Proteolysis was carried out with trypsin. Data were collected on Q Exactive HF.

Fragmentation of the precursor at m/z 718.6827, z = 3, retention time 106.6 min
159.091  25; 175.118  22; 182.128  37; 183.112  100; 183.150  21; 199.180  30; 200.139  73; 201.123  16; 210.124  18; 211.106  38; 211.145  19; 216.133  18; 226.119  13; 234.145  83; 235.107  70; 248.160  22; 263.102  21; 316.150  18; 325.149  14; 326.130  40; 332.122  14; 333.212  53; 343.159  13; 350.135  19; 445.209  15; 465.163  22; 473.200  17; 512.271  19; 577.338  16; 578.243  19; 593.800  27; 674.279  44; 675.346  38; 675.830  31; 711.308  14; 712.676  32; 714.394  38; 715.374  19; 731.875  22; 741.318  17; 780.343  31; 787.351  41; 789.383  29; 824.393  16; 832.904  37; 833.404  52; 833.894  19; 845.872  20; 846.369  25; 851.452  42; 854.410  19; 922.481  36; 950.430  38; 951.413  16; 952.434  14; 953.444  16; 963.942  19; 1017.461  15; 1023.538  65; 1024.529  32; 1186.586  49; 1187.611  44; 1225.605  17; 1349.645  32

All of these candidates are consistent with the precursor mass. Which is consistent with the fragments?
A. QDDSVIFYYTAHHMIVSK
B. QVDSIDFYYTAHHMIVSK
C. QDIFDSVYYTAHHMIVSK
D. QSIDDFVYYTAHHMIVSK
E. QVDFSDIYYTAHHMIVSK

Option E.

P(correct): 0.99
Peak labels: 200.139 [a2]; 210.124 [b2-18]; 211.106 [b2-17]; 216.133 [y2-18]; 234.145 [y2]; 235.107 [internal-FS]; 263.102 [internal-DF]; 316.150 [internal-SDI]; 325.149 [b3-18]; 326.130 [b3-17]; 332.122 [internal-DFS-18]; 333.212 [y3]; 343.159 [b3]; 350.135 [internal-DFS]; 473.200 [b4-17]; 512.271 [y9^2+]; 577.338 [y5]; 593.800 [y10^2+]; 674.279 [b6-18]; 675.346 [y11^2+]; 712.676 [parent-18^3+]; 714.394 [y6]; 731.875 [y12^2+]; 780.343 [b13-18^2+]; 787.351 [b7-18]; 789.383 [y13^2+]; 824.393 [y14-17^2+]; 832.904 [y14^2+]; 833.404 [y14^2+ isotope]; 845.872 [b14-18^2+]; 846.369 [b14-17^2+]; 851.452 [y7]; 922.481 [y8]; 950.430 [b8-18]; 951.413 [b8-17]; 952.434 [b16-17^2+]; 963.942 [y16^2+]; 1023.538 [y9]; 1186.586 [y10]; 1349.645 [y11]